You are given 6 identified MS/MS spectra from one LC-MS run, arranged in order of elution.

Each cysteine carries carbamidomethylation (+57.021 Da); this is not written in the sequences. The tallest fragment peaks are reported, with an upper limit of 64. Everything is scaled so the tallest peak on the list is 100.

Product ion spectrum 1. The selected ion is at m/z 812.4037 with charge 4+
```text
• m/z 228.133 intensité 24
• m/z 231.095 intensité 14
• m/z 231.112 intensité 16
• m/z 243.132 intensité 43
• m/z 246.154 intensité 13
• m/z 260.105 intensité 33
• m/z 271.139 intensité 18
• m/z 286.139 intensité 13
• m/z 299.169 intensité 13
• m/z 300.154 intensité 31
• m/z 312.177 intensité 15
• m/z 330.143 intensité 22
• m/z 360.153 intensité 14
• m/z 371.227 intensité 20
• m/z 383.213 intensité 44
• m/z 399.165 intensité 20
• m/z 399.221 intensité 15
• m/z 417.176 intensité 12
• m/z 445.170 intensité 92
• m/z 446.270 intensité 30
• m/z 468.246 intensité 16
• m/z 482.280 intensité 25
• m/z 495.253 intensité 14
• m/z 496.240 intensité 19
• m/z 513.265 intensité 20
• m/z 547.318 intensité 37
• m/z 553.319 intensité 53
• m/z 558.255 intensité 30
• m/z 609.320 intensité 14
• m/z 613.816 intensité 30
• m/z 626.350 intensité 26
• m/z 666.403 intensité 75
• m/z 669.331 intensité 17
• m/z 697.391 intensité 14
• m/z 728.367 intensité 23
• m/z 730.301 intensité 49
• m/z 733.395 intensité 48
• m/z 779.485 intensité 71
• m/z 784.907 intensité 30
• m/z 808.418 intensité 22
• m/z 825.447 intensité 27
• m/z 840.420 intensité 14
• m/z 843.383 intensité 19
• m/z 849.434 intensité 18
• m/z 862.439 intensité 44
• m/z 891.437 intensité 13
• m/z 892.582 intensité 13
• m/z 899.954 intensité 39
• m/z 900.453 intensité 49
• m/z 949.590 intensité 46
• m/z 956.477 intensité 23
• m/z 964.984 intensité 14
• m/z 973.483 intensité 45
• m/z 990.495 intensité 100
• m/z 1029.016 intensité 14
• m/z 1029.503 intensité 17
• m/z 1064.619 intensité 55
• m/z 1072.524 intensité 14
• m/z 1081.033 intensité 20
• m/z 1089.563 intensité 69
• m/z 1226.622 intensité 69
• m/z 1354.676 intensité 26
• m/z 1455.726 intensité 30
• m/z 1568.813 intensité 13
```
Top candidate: LEGVNLAQMQSQFTELTQHVQEWTSLAR via the M+2 peak, 0.98
Mods: none; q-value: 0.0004; Protein: Putative dCTP deaminase (NITMOv2_3786, A0A0K2GHR9)
Explained peaks: 228.133 is int. NL; 231.095 is int. TE; 243.132 is b2; 246.154 is y2; 260.105 is int. QM; 271.139 is int. GVN; 286.139 is int. EGV; 299.169 is int. NLA; 300.154 is b3; 371.227 is a4; 399.165 is int. EWT-H2O; 399.221 is b4; 417.176 is int. EWT; 446.270 is y4; 495.253 is b5-H2O; 496.240 is b5-NH3; 513.265 is b5; 547.318 is y5; 609.320 is b6-NH3; 613.816 is y10++; 626.350 is b6; 669.331 is y11-NH3++; 697.391 is b7; 728.367 is y12++; 733.395 is y6; 784.907 is y13++; 808.418 is b8-NH3; 825.447 is b8; 840.420 is y14-H2O++; 849.434 is y14++; 862.439 is y7; 891.437 is y15-NH3++; 899.954 is y15++; 900.453 is y15++ isotope; 956.477 is b9; 973.483 is y16++; 990.495 is y8; 1081.033 is y18++; 1089.563 is y9; 1226.622 is y10; 1354.676 is y11; 1455.726 is y12; 1568.813 is y13

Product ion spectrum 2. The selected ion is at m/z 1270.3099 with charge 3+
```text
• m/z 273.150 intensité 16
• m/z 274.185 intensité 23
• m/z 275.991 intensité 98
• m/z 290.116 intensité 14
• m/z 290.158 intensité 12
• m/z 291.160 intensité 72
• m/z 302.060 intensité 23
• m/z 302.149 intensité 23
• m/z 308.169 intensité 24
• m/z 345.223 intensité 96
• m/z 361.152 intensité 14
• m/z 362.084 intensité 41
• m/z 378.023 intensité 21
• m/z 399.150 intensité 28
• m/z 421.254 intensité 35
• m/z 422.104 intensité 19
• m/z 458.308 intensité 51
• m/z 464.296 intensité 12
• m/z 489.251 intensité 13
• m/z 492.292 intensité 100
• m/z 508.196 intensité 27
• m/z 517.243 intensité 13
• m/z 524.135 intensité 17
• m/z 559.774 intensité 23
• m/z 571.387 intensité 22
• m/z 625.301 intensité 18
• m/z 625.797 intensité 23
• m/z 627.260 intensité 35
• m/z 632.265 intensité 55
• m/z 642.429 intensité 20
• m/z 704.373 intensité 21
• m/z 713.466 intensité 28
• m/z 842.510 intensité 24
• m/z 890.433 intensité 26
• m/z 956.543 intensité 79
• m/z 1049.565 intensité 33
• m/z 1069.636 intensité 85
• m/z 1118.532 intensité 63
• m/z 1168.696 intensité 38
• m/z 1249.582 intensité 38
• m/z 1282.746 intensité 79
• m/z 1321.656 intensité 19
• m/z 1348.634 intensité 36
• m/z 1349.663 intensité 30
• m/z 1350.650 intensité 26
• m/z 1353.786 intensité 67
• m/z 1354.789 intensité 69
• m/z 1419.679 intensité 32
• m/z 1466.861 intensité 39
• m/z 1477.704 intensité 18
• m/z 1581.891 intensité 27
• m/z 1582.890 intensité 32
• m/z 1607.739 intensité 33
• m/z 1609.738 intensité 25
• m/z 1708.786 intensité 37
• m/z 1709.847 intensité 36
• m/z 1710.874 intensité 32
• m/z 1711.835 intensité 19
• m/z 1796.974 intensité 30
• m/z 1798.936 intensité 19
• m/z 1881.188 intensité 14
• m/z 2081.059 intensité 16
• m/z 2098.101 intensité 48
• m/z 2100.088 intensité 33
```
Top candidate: HVALAPDADLDMVAGMTPGFSGADLANVINEAALLAVR via the M+3 peak, 0.99
Mods: none; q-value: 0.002; Protein: ATP-dependent zinc metalloprotease FtsH (ftsH, A0A0K2GHB2)
Explained peaks: 274.185 is y2; 290.116 is int. GMT; 290.158 is b3-H2O; 302.149 is int. MVA; 308.169 is b3; 345.223 is y3; 361.152 is int. AGMT; 399.150 is int. PDAD; 421.254 is b4; 458.308 is y4; 464.296 is a5; 492.292 is b5; 559.774 is b11++; 571.387 is y5; 625.301 is b12++; 625.797 is b12++ isotope; 627.260 is int. PDADLD; 642.429 is y6; 704.373 is b7; 713.466 is y7; 842.510 is y8; 890.433 is b9; 956.543 is y9; 1049.565 is y21++; 1069.636 is y10; 1118.532 is b11; 1168.696 is y11; 1249.582 is b12; 1282.746 is y12; 1348.634 is b13; 1353.786 is y13; 1354.789 is y13 isotope; 1419.679 is b14; 1466.861 is y14; 1581.891 is y15; 1582.890 is y15 isotope; 1607.739 is b16; 1609.738 is b33-NH3++; 1708.786 is b17; 1796.974 is y18; 2098.101 is y21

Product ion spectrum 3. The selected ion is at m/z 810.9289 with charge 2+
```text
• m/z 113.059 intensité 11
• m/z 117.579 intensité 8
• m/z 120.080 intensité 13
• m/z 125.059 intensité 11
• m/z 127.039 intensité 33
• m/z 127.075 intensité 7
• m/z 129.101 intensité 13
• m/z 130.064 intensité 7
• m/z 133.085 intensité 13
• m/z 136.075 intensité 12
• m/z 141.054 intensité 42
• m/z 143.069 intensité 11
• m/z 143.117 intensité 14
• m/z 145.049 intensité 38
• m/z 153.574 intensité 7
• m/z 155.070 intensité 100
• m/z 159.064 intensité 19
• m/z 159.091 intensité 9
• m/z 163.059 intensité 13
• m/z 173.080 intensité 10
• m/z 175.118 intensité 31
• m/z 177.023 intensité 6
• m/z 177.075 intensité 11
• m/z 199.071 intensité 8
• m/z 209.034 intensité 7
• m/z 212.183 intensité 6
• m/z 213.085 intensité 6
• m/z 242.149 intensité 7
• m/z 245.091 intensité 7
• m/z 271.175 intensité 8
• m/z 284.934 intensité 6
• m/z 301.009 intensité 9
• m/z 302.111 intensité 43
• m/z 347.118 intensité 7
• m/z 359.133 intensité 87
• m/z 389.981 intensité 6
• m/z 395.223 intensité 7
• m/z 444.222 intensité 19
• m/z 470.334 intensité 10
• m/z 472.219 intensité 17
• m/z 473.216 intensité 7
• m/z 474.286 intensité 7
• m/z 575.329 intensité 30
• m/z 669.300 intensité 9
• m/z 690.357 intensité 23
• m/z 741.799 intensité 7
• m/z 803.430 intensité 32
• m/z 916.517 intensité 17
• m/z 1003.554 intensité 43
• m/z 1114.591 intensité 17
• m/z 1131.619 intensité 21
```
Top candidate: FNGGIQSLLDTWIR via the M+1 peak, 0.98
Mods: none; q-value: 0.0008; Protein: Putative Nitrite oxidoreductase, alpha subunit (NITMOv2_4028, A0A0K2GIJ0)
Explained peaks: 120.080 is immonium F; 159.091 is immonium W; 175.118 is y1; 242.149 is int. IQ; 245.091 is b2-NH3; 271.175 is y2-NH3; 302.111 is b3-NH3; 359.133 is b4-NH3; 472.219 is b5-NH3; 474.286 is y3; 575.329 is y4; 690.357 is y5; 803.430 is y6; 916.517 is y7; 1003.554 is y8; 1114.591 is y9-NH3; 1131.619 is y9

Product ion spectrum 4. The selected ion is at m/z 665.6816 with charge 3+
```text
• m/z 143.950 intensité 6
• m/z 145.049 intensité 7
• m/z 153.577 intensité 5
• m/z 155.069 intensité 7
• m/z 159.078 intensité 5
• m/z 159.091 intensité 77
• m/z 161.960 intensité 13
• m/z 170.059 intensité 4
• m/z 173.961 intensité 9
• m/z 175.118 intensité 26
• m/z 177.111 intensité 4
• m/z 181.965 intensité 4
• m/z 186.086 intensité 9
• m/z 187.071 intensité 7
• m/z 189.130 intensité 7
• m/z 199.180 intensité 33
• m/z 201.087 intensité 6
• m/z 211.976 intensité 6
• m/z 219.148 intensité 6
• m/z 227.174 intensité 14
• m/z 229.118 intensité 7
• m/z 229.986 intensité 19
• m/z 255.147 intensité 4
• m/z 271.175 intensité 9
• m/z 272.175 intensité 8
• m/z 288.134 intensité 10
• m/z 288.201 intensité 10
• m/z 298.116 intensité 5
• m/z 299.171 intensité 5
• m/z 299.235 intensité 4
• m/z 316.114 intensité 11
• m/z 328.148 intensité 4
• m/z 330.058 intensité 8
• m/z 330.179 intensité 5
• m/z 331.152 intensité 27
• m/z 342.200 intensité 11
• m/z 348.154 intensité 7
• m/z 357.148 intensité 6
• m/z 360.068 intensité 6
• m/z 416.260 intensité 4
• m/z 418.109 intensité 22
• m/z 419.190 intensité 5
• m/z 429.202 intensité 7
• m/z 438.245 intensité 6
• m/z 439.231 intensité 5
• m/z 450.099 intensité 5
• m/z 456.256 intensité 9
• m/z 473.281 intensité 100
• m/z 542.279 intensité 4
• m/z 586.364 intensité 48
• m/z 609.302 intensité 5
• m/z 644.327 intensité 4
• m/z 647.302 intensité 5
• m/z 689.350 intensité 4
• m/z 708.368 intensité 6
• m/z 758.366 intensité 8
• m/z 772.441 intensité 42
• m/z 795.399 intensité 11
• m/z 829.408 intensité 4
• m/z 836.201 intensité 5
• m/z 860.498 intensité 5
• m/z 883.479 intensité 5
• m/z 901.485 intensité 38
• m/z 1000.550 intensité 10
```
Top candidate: ILDAEFASFVEWLGQLR via the M+1 peak, 0.99
Mods: none; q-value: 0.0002; Protein: precorrin-2 dehydrogenase (NITMOv2_1745, A0A0K2GB39)
Explained peaks: 159.078 is int. AS; 159.091 is immonium W; 175.118 is y1; 186.086 is int. GQ; 187.071 is int. DA; 199.180 is a2; 201.087 is int. AE; 227.174 is b2; 229.118 is int. LD; 271.175 is y2-NH3; 288.201 is y2; 299.171 is int. LGQ; 316.114 is int. DAE; 342.200 is b3; 348.154 is int. AEF; 416.260 is y3; 419.190 is int. AEFA; 456.256 is y4-NH3; 473.281 is y4; 542.279 is b5; 586.364 is y5; 689.350 is b6; 772.441 is y6; 829.408 is b8-H2O; 883.479 is y7-H2O; 901.485 is y7; 1000.550 is y8

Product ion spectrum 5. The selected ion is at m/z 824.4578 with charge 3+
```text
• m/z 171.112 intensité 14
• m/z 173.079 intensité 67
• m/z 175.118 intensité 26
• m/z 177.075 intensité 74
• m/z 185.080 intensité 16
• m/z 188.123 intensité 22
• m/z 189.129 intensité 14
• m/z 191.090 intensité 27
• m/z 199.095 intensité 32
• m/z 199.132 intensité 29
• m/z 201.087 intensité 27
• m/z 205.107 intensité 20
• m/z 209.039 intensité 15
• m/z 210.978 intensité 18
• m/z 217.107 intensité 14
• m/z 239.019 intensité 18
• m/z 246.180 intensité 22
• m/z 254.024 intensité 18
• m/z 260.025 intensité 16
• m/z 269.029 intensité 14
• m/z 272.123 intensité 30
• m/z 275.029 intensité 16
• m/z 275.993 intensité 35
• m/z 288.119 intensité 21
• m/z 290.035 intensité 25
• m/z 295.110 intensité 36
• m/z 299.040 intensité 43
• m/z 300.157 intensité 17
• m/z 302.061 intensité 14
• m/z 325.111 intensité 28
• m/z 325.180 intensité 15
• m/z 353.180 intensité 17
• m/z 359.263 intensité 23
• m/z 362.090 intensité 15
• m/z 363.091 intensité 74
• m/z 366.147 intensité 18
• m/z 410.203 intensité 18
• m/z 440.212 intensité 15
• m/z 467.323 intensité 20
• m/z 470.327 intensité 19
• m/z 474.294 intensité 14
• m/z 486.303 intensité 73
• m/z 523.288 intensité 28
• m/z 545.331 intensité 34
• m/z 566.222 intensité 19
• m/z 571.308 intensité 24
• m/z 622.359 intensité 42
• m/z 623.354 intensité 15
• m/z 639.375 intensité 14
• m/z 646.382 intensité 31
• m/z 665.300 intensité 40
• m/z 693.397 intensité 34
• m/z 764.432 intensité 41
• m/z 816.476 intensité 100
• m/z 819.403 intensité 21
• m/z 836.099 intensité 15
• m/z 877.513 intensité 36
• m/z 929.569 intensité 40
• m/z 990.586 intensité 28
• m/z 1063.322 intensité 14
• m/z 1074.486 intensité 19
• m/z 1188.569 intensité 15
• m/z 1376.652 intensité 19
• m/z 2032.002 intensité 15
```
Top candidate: YMAEAVPPGTGLVAALLGLTADIVK via the M+1 peak, 0.99
Mods: none; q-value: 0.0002; Protein: Malonyl CoA-acyl carrier protein transacylase (fabD, A0A0K2G8B4)
Explained peaks: 246.180 is y2; 272.123 is int. AEA; 288.119 is int. TAD; 295.110 is b2; 353.180 is int. PPGT; 359.263 is y3; 366.147 is b3; 410.203 is int. PPGTG; 474.294 is y4; 523.288 is int. PPGTGL; 545.331 is y5; 566.222 is b5; 646.382 is y6; 665.300 is b6; 816.476 is y8; 929.569 is y9; 1074.486 is b11

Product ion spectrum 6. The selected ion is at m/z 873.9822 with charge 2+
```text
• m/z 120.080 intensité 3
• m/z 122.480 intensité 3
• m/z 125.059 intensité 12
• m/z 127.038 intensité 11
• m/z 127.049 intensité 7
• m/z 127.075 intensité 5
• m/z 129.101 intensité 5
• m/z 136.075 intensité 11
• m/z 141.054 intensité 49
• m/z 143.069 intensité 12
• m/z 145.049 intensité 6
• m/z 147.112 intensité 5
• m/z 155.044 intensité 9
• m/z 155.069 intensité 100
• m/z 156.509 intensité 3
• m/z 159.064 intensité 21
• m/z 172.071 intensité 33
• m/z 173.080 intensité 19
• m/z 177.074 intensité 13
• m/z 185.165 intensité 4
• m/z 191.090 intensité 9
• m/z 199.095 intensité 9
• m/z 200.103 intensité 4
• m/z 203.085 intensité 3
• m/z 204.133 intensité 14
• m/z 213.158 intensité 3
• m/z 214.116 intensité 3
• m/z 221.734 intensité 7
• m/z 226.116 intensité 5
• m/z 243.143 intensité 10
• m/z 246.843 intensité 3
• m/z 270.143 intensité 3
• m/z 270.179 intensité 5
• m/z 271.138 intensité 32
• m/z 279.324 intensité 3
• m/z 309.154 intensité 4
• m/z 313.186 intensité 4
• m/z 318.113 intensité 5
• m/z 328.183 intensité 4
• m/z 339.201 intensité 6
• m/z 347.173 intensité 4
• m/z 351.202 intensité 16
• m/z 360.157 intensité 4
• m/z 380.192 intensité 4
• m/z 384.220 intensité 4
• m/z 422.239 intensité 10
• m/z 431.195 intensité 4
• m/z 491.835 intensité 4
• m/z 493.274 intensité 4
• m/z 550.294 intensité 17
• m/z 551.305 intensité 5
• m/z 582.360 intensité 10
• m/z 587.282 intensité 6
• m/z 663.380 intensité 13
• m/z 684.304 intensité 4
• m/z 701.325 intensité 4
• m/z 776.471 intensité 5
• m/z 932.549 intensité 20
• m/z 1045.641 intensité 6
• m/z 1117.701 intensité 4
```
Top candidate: GNVLDMAIGVIIGAAFGK via the M+1 peak, 0.99
Mods: none; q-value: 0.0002; Protein: Large-conductance mechanosensitive channel (mscL, A0A0K2G702)
Explained peaks: 120.080 is immonium F; 129.101 is y1-H2O; 147.112 is y1; 155.044 is b2-NH3; 172.071 is b2; 200.103 is int. GAA; 204.133 is y2; 243.143 is a3; 270.179 is int. IGV; 271.138 is b3; 313.186 is int. IGAA; 318.113 is int. DMA; 328.183 is int. VLD; 347.173 is int. GAAF; 351.202 is y3; 360.157 is int. LDM; 384.220 is b4; 422.239 is y4; 431.195 is int. LDMA; 493.274 is y5; 550.294 is y6; 663.380 is y7; 684.304 is b7-NH3; 701.325 is b7; 776.471 is y8; 932.549 is y10; 1045.641 is y11

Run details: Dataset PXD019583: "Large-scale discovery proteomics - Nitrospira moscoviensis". The sample was obtained from Nitrospira moscoviensis. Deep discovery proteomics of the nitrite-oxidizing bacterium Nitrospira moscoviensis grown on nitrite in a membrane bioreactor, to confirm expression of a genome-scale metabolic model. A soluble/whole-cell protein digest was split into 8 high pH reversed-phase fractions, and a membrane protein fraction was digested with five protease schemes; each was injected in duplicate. Sample details: run type: fraction series; strain: M-1; genome: NZ_CP011801.1; material: cells; medium: NOB mineral salts medium with nitrite; setting: membrane bioreactor, steady state; extract: soluble protein fraction, high pH reversed-phase fractionated; fraction: high pH fraction 8. Digestion enzyme: trypsin. The mass spectrometer used for acquisition was Q Exactive.